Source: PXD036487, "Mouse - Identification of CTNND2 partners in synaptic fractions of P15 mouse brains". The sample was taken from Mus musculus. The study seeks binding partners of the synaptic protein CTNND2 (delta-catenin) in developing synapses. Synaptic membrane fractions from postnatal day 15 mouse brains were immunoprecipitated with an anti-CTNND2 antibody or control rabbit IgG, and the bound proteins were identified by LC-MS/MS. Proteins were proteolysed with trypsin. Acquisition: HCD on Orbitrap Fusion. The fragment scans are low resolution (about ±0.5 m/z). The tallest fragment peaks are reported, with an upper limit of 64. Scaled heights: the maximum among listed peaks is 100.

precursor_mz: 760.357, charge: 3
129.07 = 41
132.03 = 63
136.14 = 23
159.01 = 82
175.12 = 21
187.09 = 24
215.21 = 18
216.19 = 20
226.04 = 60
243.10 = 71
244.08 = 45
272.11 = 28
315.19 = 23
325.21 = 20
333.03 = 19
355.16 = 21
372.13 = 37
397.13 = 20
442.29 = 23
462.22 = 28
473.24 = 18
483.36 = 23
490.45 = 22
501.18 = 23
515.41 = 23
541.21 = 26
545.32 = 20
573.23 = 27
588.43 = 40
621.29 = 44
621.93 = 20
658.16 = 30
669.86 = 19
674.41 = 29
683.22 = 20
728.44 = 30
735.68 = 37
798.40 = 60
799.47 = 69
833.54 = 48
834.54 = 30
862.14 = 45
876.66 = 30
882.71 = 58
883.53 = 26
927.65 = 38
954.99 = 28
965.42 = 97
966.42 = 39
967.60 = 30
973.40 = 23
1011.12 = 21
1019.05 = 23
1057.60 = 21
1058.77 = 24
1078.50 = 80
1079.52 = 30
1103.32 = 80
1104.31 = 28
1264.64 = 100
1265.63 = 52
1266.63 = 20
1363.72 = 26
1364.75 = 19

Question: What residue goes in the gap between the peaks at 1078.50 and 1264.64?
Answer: Subtraction gives 186.14, which matches the residue mass of tryptophan (W) (186.08).

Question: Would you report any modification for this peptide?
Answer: No modifications to list.

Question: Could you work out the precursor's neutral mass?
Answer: A neutral mass of 2278.049 Da follows from (m/z − 1.00728) × 3.

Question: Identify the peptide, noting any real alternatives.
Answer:
1. NQEELSSQVWICTSTHSTTK (prob. 99%)

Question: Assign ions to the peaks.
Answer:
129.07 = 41 [y1-H2O]
132.03 = 63 [none]
136.14 = 23 [none]
159.01 = 82 [imm. W]
175.12 = 21 [y3^2+]
187.09 = 24 [none]
215.21 = 18 [none]
216.19 = 20 [none]
226.04 = 60 [b2-NH3]
243.10 = 71 [b2]
244.08 = 45 [none]
272.11 = 28 [none]
315.19 = 23 [none]
325.21 = 20 [none]
333.03 = 19 [none]
355.16 = 21 [b3-NH3]
372.13 = 37 [b3]
397.13 = 20 [none]
442.29 = 23 [none]
462.22 = 28 [none]
473.24 = 18 [none]
483.36 = 23 [y9^2+]
490.45 = 22 [none]
501.18 = 23 [b4]
515.41 = 23 [none]
541.21 = 26 [none]
545.32 = 20 [none]
573.23 = 27 [y5]
588.43 = 40 [none]
621.29 = 44 [none]
621.93 = 20 [none]
658.16 = 30 [b11^2+]
669.86 = 19 [none]
674.41 = 29 [y6]
683.22 = 20 [b6-H2O]
728.44 = 30 [none]
735.68 = 37 [none]
798.40 = 60 [none]
799.47 = 69 [none]
833.54 = 48 [y15^2+]
834.54 = 30 [none]
862.14 = 45 [none]
876.66 = 30 [none]
882.71 = 58 [none]
883.53 = 26 [none]
927.65 = 38 [none]
954.99 = 28 [none]
965.42 = 97 [y9]
966.42 = 39 [y9 M+1]
967.60 = 30 [none]
973.40 = 23 [none]
1011.12 = 21 [none]
1019.05 = 23 [y18^2+]
1057.60 = 21 [none]
1058.77 = 24 [none]
1078.50 = 80 [y10]
1079.52 = 30 [y10 M+1]
1103.32 = 80 [none]
1104.31 = 28 [none]
1264.64 = 100 [y11]
1265.63 = 52 [y11 M+1]
1266.63 = 20 [none]
1363.72 = 26 [y12]
1364.75 = 19 [y12 M+1]

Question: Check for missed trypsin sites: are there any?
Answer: No.